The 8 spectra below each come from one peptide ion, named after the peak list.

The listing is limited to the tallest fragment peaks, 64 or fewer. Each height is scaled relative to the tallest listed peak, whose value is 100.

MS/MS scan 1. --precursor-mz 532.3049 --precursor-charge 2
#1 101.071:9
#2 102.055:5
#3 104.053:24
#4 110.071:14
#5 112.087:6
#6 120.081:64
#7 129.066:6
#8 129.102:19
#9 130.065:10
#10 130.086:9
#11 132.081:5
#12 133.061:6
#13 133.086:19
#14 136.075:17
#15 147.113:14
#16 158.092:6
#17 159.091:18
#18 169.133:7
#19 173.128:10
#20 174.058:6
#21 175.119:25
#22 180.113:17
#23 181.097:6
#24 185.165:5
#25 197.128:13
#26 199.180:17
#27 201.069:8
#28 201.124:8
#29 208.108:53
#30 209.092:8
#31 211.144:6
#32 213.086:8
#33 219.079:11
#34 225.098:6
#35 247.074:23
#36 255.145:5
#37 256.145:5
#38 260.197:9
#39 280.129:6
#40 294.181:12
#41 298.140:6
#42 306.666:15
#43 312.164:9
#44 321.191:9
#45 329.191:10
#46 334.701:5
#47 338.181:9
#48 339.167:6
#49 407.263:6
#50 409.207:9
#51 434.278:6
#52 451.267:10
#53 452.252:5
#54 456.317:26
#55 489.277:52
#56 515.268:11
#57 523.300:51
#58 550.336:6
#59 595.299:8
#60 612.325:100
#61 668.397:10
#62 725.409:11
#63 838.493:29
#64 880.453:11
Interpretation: QPIIPWGPR - high, 99%
Formula: C51H78N14O11 | Intensity explained: 42%
Peak identities:
#1 101.071:9 (a1)
#2 102.055:5 (none)
#3 104.053:24 (none)
#4 110.071:14 (none)
#5 112.087:6 (Imm-R-NH3)
#6 120.081:64 (none)
#7 129.066:6 (none)
#8 129.102:19 (none)
#9 130.065:10 (none)
#10 130.086:9 (none)
#11 132.081:5 (none)
#12 133.061:6 (none)
#13 133.086:19 (none)
#14 136.075:17 (none)
#15 147.113:14 (none)
#16 158.092:6 (y1-NH3)
#17 159.091:18 (Imm-W)
#18 169.133:7 (none)
#19 173.128:10 (none)
#20 174.058:6 (none)
#21 175.119:25 (y1)
#22 180.113:17 (none)
#23 181.097:6 (none)
#24 185.165:5 (none)
#25 197.128:13 (none)
#26 199.180:17 (none)
#27 201.069:8 (none)
#28 201.124:8 (none)
#29 208.108:53 (b2-H2O)
#30 209.092:8 (b2-NH3)
#31 211.144:6 (int(PI))
#32 213.086:8 (none)
#33 219.079:11 (none)
#34 225.098:6 (none)
#35 247.074:23 (none)
#36 255.145:5 (y2-NH3)
#37 256.145:5 (none)
#38 260.197:9 (none)
#39 280.129:6 (none)
#40 294.181:12 (none)
#41 298.140:6 (none)
#42 306.666:15 (y5(2+))
#43 312.164:9 (y3-NH3)
#44 321.191:9 (b3-H2O)
#45 329.191:10 (y3)
#46 334.701:5 (none)
#47 338.181:9 (none)
#48 339.167:6 (none)
#49 407.263:6 (none)
#50 409.207:9 (none)
#51 434.278:6 (b4-H2O)
#52 451.267:10 (none)
#53 452.252:5 (none)
#54 456.317:26 (none)
#55 489.277:52 (none)
#56 515.268:11 (y4)
#57 523.300:51 (precursor-H2O(2+))
#58 550.336:6 (none)
#59 595.299:8 (y5-NH3)
#60 612.325:100 (y5)
#61 668.397:10 (none)
#62 725.409:11 (y6)
#63 838.493:29 (y7)
#64 880.453:11 (none)

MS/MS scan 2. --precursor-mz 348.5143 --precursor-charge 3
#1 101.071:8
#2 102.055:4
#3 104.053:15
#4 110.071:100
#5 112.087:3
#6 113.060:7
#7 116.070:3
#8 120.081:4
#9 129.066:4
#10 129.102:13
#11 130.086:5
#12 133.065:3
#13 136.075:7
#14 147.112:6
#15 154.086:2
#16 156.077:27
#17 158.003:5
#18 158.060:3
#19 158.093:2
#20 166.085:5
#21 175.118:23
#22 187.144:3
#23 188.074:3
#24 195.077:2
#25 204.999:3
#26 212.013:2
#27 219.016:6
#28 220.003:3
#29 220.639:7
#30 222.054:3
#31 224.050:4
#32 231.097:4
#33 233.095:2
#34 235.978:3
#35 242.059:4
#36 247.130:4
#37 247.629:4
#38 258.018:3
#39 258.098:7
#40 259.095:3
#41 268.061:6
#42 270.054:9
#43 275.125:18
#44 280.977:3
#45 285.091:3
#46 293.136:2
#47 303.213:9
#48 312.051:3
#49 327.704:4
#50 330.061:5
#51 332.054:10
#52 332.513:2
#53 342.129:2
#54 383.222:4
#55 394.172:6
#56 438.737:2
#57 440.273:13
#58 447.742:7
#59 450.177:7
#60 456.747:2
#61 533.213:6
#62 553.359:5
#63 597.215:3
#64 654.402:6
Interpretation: MEETLHKR - high, 99%
Formula: C43H74N14O14S | Intensity explained: 46%
Peak identities:
#1 101.071:8 (none)
#2 102.055:4 (Imm-E)
#3 104.053:15 (Imm-M)
#4 110.071:100 (Imm-H)
#5 112.087:3 (Imm-R-NH3)
#6 113.060:7 (none)
#7 116.070:3 (none)
#8 120.081:4 (none)
#9 129.066:4 (none)
#10 129.102:13 (none)
#11 130.086:5 (none)
#12 133.065:3 (none)
#13 136.075:7 (none)
#14 147.112:6 (none)
#15 154.086:2 (none)
#16 156.077:27 (none)
#17 158.003:5 (none)
#18 158.060:3 (none)
#19 158.093:2 (y1-NH3)
#20 166.085:5 (none)
#21 175.118:23 (y1)
#22 187.144:3 (none)
#23 188.074:3 (none)
#24 195.077:2 (none)
#25 204.999:3 (none)
#26 212.013:2 (none)
#27 219.016:6 (none)
#28 220.003:3 (none)
#29 220.639:7 (y3(2+))
#30 222.054:3 (none)
#31 224.050:4 (none)
#32 231.097:4 (int(ET))
#33 233.095:2 (a2)
#34 235.978:3 (none)
#35 242.059:4 (none)
#36 247.130:4 (none)
#37 247.629:4 (none)
#38 258.018:3 (none)
#39 258.098:7 (none)
#40 259.095:3 (none)
#41 268.061:6 (none)
#42 270.054:9 (none)
#43 275.125:18 (none)
#44 280.977:3 (none)
#45 285.091:3 (none)
#46 293.136:2 (none)
#47 303.213:9 (y2)
#48 312.051:3 (none)
#49 327.704:4 (y5(2+))
#50 330.061:5 (none)
#51 332.054:10 (none)
#52 332.513:2 (none)
#53 342.129:2 (none)
#54 383.222:4 (y6-H2O(2+))
#55 394.172:6 (none)
#56 438.737:2 (none)
#57 440.273:13 (y3)
#58 447.742:7 (y7-H2O(2+))
#59 450.177:7 (none)
#60 456.747:2 (y7(2+))
#61 533.213:6 (none)
#62 553.359:5 (y4)
#63 597.215:3 (none)
#64 654.402:6 (y5)

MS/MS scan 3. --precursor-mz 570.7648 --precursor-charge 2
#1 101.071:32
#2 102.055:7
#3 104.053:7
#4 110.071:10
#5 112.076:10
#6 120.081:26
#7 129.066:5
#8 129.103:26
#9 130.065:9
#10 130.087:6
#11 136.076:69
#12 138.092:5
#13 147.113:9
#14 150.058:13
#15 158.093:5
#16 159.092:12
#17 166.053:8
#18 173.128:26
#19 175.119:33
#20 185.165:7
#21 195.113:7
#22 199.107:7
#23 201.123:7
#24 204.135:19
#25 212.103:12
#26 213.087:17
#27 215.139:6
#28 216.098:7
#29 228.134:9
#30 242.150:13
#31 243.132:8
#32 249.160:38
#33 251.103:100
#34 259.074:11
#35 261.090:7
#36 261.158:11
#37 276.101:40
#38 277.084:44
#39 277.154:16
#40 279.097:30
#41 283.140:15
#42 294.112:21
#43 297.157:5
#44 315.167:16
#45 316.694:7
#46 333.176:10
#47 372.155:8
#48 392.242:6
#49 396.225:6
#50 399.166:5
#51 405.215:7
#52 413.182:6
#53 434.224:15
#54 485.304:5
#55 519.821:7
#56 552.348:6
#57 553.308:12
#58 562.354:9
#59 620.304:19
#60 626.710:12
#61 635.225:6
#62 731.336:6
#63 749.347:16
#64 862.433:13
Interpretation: DYLEWTEGK - high, 99%
Formula: C52H73N11O18 | Intensity explained: 39%
Peak identities:
#1 101.071:32 (none)
#2 102.055:7 (Imm-E)
#3 104.053:7 (none)
#4 110.071:10 (none)
#5 112.076:10 (none)
#6 120.081:26 (none)
#7 129.066:5 (none)
#8 129.103:26 (y1-H2O)
#9 130.065:9 (none)
#10 130.087:6 (y1-NH3)
#11 136.076:69 (Imm-Y)
#12 138.092:5 (none)
#13 147.113:9 (y1)
#14 150.058:13 (none)
#15 158.093:5 (none)
#16 159.092:12 (Imm-W)
#17 166.053:8 (none)
#18 173.128:26 (none)
#19 175.119:33 (none)
#20 185.165:7 (none)
#21 195.113:7 (none)
#22 199.107:7 (none)
#23 201.123:7 (none)
#24 204.135:19 (y2)
#25 212.103:12 (none)
#26 213.087:17 (none)
#27 215.139:6 (none)
#28 216.098:7 (none)
#29 228.134:9 (none)
#30 242.150:13 (none)
#31 243.132:8 (none)
#32 249.160:38 (none)
#33 251.103:100 (a2)
#34 259.074:11 (none)
#35 261.090:7 (b2-H2O)
#36 261.158:11 (none)
#37 276.101:40 (none)
#38 277.084:44 (none)
#39 277.154:16 (none)
#40 279.097:30 (b2)
#41 283.140:15 (none)
#42 294.112:21 (none)
#43 297.157:5 (none)
#44 315.167:16 (y3-H2O)
#45 316.694:7 (none)
#46 333.176:10 (y3)
#47 372.155:8 (none)
#48 392.242:6 (none)
#49 396.225:6 (none)
#50 399.166:5 (none)
#51 405.215:7 (none)
#52 413.182:6 (none)
#53 434.224:15 (y4)
#54 485.304:5 (none)
#55 519.821:7 (none)
#56 552.348:6 (none)
#57 553.308:12 (none)
#58 562.354:9 (none)
#59 620.304:19 (y5)
#60 626.710:12 (none)
#61 635.225:6 (none)
#62 731.336:6 (y6-H2O)
#63 749.347:16 (y6)
#64 862.433:13 (y7)

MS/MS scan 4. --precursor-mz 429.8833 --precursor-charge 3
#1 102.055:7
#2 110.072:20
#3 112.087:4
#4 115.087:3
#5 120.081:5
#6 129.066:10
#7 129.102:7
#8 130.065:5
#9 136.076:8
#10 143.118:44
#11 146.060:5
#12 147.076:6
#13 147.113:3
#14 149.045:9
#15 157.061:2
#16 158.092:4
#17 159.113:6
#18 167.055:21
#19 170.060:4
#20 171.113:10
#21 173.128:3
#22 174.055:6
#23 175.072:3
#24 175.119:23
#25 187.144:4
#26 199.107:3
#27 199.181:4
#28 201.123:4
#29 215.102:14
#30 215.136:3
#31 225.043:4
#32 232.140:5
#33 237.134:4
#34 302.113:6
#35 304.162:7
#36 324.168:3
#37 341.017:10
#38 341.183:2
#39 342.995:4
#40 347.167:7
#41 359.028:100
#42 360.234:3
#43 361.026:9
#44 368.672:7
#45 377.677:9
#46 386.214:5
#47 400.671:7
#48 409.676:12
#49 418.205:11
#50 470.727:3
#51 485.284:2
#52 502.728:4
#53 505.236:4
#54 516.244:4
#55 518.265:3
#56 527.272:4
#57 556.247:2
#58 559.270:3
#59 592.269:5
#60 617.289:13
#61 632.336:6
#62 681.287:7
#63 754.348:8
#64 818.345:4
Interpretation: GLLSVHTM[Oxidation]EER - high, 99%
Formula: C53H90N16O19S | Intensity explained: 37%
Peak identities:
#1 102.055:7 (Imm-E)
#2 110.072:20 (Imm-H)
#3 112.087:4 (Imm-R-NH3)
#4 115.087:3 (none)
#5 120.081:5 (none)
#6 129.066:10 (none)
#7 129.102:7 (none)
#8 130.065:5 (none)
#9 136.076:8 (none)
#10 143.118:44 (a2)
#11 146.060:5 (none)
#12 147.076:6 (none)
#13 147.113:3 (none)
#14 149.045:9 (none)
#15 157.061:2 (none)
#16 158.092:4 (y1-NH3)
#17 159.113:6 (none)
#18 167.055:21 (none)
#19 170.060:4 (none)
#20 171.113:10 (b2)
#21 173.128:3 (none)
#22 174.055:6 (none)
#23 175.072:3 (none)
#24 175.119:23 (y1)
#25 187.144:4 (none)
#26 199.107:3 (none)
#27 199.181:4 (none)
#28 201.123:4 (none)
#29 215.102:14 (none)
#30 215.136:3 (none)
#31 225.043:4 (none)
#32 232.140:5 (none)
#33 237.134:4 (none)
#34 302.113:6 (none)
#35 304.162:7 (y2)
#36 324.168:3 (int(SVH))
#37 341.017:10 (none)
#38 341.183:2 (none)
#39 342.995:4 (none)
#40 347.167:7 (none)
#41 359.028:100 (none)
#42 360.234:3 (none)
#43 361.026:9 (none)
#44 368.672:7 (none)
#45 377.677:9 (y6-CH4SO(2+))
#46 386.214:5 (none)
#47 400.671:7 (y6-H2O(2+))
#48 409.676:12 (y6(2+))
#49 418.205:11 (none)
#50 470.727:3 (y8-CH4SO(2+))
#51 485.284:2 (none)
#52 502.728:4 (y8(2+))
#53 505.236:4 (none)
#54 516.244:4 (y4-CH4SO)
#55 518.265:3 (none)
#56 527.272:4 (y9-CH4SO(2+))
#57 556.247:2 (none)
#58 559.270:3 (y9(2+))
#59 592.269:5 (none)
#60 617.289:13 (y5-CH4SO)
#61 632.336:6 (none)
#62 681.287:7 (y5)
#63 754.348:8 (y6-CH4SO)
#64 818.345:4 (y6)

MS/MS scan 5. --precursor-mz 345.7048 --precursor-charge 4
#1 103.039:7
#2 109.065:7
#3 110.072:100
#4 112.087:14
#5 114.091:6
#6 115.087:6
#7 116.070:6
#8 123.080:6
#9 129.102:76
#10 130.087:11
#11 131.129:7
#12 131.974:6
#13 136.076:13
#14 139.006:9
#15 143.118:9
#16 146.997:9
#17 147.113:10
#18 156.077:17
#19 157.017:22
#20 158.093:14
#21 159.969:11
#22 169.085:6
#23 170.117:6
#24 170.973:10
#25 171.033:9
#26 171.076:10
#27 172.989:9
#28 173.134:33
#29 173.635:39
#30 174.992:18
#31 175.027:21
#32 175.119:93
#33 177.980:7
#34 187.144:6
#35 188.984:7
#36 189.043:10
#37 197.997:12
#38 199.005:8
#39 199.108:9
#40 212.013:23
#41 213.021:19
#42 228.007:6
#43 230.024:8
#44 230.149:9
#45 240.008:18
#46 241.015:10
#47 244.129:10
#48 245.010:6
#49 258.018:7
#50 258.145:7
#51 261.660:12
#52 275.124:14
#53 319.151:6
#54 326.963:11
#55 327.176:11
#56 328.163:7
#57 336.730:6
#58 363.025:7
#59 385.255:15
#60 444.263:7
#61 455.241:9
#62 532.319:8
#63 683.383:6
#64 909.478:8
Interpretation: KLTKPETGHLQK - fairly high, 90%
Formula: C61H106N18O18 | Intensity explained: 24%
Peak identities:
#1 103.039:7 (none)
#2 109.065:7 (none)
#3 110.072:100 (Imm-H)
#4 112.087:14 (none)
#5 114.091:6 (none)
#6 115.087:6 (none)
#7 116.070:6 (none)
#8 123.080:6 (none)
#9 129.102:76 (y1-H2O)
#10 130.087:11 (y1-NH3)
#11 131.129:7 (none)
#12 131.974:6 (none)
#13 136.076:13 (none)
#14 139.006:9 (none)
#15 143.118:9 (none)
#16 146.997:9 (none)
#17 147.113:10 (y1)
#18 156.077:17 (none)
#19 157.017:22 (none)
#20 158.093:14 (none)
#21 159.969:11 (none)
#22 169.085:6 (none)
#23 170.117:6 (none)
#24 170.973:10 (none)
#25 171.033:9 (none)
#26 171.076:10 (none)
#27 172.989:9 (none)
#28 173.134:33 (none)
#29 173.635:39 (none)
#30 174.992:18 (none)
#31 175.027:21 (none)
#32 175.119:93 (none)
#33 177.980:7 (none)
#34 187.144:6 (none)
#35 188.984:7 (none)
#36 189.043:10 (none)
#37 197.997:12 (none)
#38 199.005:8 (none)
#39 199.108:9 (none)
#40 212.013:23 (none)
#41 213.021:19 (none)
#42 228.007:6 (none)
#43 230.024:8 (none)
#44 230.149:9 (none)
#45 240.008:18 (none)
#46 241.015:10 (none)
#47 244.129:10 (none)
#48 245.010:6 (none)
#49 258.018:7 (none)
#50 258.145:7 (y2-NH3)
#51 261.660:12 (none)
#52 275.124:14 (none)
#53 319.151:6 (none)
#54 326.963:11 (none)
#55 327.176:11 (none)
#56 328.163:7 (none)
#57 336.730:6 (none)
#58 363.025:7 (none)
#59 385.255:15 (none)
#60 444.263:7 (none)
#61 455.241:9 (y8(2+))
#62 532.319:8 (none)
#63 683.383:6 (y6)
#64 909.478:8 (y8)

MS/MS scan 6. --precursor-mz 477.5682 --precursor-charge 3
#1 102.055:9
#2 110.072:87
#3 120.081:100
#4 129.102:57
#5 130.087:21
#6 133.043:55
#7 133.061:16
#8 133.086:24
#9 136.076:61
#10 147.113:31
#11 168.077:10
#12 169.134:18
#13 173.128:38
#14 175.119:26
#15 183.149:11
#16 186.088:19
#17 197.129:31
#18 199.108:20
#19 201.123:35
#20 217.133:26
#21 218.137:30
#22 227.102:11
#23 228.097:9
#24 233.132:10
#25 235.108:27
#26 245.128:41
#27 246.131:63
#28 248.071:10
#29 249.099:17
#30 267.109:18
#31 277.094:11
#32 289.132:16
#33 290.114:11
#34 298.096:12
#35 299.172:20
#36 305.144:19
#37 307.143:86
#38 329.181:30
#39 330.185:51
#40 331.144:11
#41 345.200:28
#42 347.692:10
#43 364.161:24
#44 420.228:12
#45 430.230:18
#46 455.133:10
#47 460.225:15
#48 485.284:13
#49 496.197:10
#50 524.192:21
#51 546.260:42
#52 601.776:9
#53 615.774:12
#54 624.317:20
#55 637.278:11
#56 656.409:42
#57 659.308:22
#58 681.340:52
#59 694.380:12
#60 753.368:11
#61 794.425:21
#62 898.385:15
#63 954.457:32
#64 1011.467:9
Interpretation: IPEHC[Carbamidomethyl]LGFGLC[Carbamidomethyl]K - high, 99%
Formula: C63H99N17O17S2 | Intensity explained: 47%
Peak identities:
#1 102.055:9 (Imm-E)
#2 110.072:87 (Imm-H)
#3 120.081:100 (Imm-F)
#4 129.102:57 (y1-H2O)
#5 130.087:21 (y1-NH3)
#6 133.043:55 (Imm-C(cam))
#7 133.061:16 (none)
#8 133.086:24 (none)
#9 136.076:61 (none)
#10 147.113:31 (y1)
#11 168.077:10 (none)
#12 169.134:18 (none)
#13 173.128:38 (none)
#14 175.119:26 (none)
#15 183.149:11 (a2)
#16 186.088:19 (none)
#17 197.129:31 (none)
#18 199.108:20 (none)
#19 201.123:35 (none)
#20 217.133:26 (none)
#21 218.137:30 (none)
#22 227.102:11 (none)
#23 228.097:9 (none)
#24 233.132:10 (none)
#25 235.108:27 (none)
#26 245.128:41 (none)
#27 246.131:63 (none)
#28 248.071:10 (none)
#29 249.099:17 (none)
#30 267.109:18 (none)
#31 277.094:11 (none)
#32 289.132:16 (y2-H2O)
#33 290.114:11 (y2-NH3)
#34 298.096:12 (none)
#35 299.172:20 (none)
#36 305.144:19 (none)
#37 307.143:86 (y2)
#38 329.181:30 (none)
#39 330.185:51 (none)
#40 331.144:11 (int(C[Carbamidomethyl]LG))
#41 345.200:28 (none)
#42 347.692:10 (none)
#43 364.161:24 (int(PEH))
#44 420.228:12 (y3)
#45 430.230:18 (none)
#46 455.133:10 (none)
#47 460.225:15 (y4-NH3)
#48 485.284:13 (none)
#49 496.197:10 (none)
#50 524.192:21 (int(PEHC[Carbamidomethyl]))
#51 546.260:42 (y9(2+))
#52 601.776:9 (y10-H2O(2+))
#53 615.774:12 (none)
#54 624.317:20 (y5)
#55 637.278:11 (b5)
#56 656.409:42 (none)
#57 659.308:22 (y11(2+))
#58 681.340:52 (y6)
#59 694.380:12 (none)
#60 753.368:11 (none)
#61 794.425:21 (y7)
#62 898.385:15 (none)
#63 954.457:32 (b8)
#64 1011.467:9 (b9)

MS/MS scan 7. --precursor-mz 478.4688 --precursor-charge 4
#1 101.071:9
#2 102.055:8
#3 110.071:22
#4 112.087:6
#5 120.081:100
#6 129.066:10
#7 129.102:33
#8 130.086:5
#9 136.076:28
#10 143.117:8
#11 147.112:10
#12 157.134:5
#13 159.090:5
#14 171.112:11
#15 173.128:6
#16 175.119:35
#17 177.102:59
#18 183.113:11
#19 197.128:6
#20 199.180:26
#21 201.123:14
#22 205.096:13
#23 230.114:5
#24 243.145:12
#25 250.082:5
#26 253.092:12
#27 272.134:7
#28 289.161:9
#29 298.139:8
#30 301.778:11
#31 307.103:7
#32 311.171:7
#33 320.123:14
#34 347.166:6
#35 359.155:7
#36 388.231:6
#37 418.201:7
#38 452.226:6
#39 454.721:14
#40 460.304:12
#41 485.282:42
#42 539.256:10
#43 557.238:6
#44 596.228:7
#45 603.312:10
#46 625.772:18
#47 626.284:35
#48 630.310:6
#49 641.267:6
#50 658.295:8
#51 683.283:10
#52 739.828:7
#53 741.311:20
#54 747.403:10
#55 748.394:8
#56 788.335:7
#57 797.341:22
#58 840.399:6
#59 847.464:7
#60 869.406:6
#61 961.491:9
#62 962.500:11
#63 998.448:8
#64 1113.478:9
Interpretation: IGFDLDHDEKDSSYNR - high, 99%
Formula: C81H119N23O31 | Intensity explained: 57%
Peak identities:
#1 101.071:9 (none)
#2 102.055:8 (Imm-E)
#3 110.071:22 (Imm-H)
#4 112.087:6 (Imm-R-NH3)
#5 120.081:100 (Imm-F)
#6 129.066:10 (none)
#7 129.102:33 (none)
#8 130.086:5 (none)
#9 136.076:28 (Imm-Y)
#10 143.117:8 (a2)
#11 147.112:10 (none)
#12 157.134:5 (none)
#13 159.090:5 (none)
#14 171.112:11 (b2)
#15 173.128:6 (none)
#16 175.119:35 (y1)
#17 177.102:59 (int(GF-CO))
#18 183.113:11 (none)
#19 197.128:6 (none)
#20 199.180:26 (none)
#21 201.123:14 (none)
#22 205.096:13 (int(GF))
#23 230.114:5 (none)
#24 243.145:12 (none)
#25 250.082:5 (none)
#26 253.092:12 (int(DH))
#27 272.134:7 (y2-NH3)
#28 289.161:9 (y2)
#29 298.139:8 (none)
#30 301.778:11 (none)
#31 307.103:7 (none)
#32 311.171:7 (none)
#33 320.123:14 (int(GFD))
#34 347.166:6 (none)
#35 359.155:7 (none)
#36 388.231:6 (none)
#37 418.201:7 (none)
#38 452.226:6 (y3)
#39 454.721:14 (none)
#40 460.304:12 (none)
#41 485.282:42 (none)
#42 539.256:10 (y4)
#43 557.238:6 (y9(2+))
#44 596.228:7 (none)
#45 603.312:10 (none)
#46 625.772:18 (y10(2+))
#47 626.284:35 (y5)
#48 630.310:6 (none)
#49 641.267:6 (none)
#50 658.295:8 (none)
#51 683.283:10 (y11(2+))
#52 739.828:7 (y12(2+))
#53 741.311:20 (y6)
#54 747.403:10 (none)
#55 748.394:8 (none)
#56 788.335:7 (y13-H2O(2+))
#57 797.341:22 (y13(2+))
#58 840.399:6 (none)
#59 847.464:7 (none)
#60 869.406:6 (y7)
#61 961.491:9 (none)
#62 962.500:11 (none)
#63 998.448:8 (y8)
#64 1113.478:9 (y9)

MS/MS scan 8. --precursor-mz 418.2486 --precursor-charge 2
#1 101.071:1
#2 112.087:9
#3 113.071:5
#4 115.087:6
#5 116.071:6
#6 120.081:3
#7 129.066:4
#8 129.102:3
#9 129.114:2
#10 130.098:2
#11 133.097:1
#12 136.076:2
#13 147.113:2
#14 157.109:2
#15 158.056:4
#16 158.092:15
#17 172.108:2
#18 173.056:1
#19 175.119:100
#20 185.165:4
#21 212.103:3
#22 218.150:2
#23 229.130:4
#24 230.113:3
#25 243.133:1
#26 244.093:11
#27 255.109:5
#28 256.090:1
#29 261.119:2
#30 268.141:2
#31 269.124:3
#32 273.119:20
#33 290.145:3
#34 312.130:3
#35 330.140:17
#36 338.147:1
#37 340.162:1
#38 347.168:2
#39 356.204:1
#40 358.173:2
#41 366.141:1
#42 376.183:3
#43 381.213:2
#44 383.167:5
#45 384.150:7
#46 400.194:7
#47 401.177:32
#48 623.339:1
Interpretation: LVELYAK - fairly high, 90%
Formula: C40H66N8O11 | Intensity explained: 5%
Peak identities:
#1 101.071:1 (none)
#2 112.087:9 (none)
#3 113.071:5 (none)
#4 115.087:6 (none)
#5 116.071:6 (none)
#6 120.081:3 (none)
#7 129.066:4 (none)
#8 129.102:3 (y1-H2O)
#9 129.114:2 (none)
#10 130.098:2 (none)
#11 133.097:1 (none)
#12 136.076:2 (Imm-Y)
#13 147.113:2 (y1)
#14 157.109:2 (none)
#15 158.056:4 (none)
#16 158.092:15 (none)
#17 172.108:2 (none)
#18 173.056:1 (none)
#19 175.119:100 (none)
#20 185.165:4 (a2)
#21 212.103:3 (none)
#22 218.150:2 (y2)
#23 229.130:4 (none)
#24 230.113:3 (none)
#25 243.133:1 (none)
#26 244.093:11 (none)
#27 255.109:5 (none)
#28 256.090:1 (none)
#29 261.119:2 (none)
#30 268.141:2 (none)
#31 269.124:3 (none)
#32 273.119:20 (none)
#33 290.145:3 (none)
#34 312.130:3 (none)
#35 330.140:17 (none)
#36 338.147:1 (none)
#37 340.162:1 (none)
#38 347.168:2 (none)
#39 356.204:1 (none)
#40 358.173:2 (none)
#41 366.141:1 (none)
#42 376.183:3 (none)
#43 381.213:2 (y3)
#44 383.167:5 (none)
#45 384.150:7 (none)
#46 400.194:7 (none)
#47 401.177:32 (none)
#48 623.339:1 (y5)

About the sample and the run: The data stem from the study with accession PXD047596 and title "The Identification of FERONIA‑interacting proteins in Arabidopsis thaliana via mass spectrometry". Taxon: Arabidopsis thaliana. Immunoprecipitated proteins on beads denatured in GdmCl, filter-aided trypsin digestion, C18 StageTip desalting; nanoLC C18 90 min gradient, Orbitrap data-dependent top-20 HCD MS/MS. Digest: trypsin. The peptide ions were fragmented by HCD; the mass spectrometer was Q Exactive HF-X.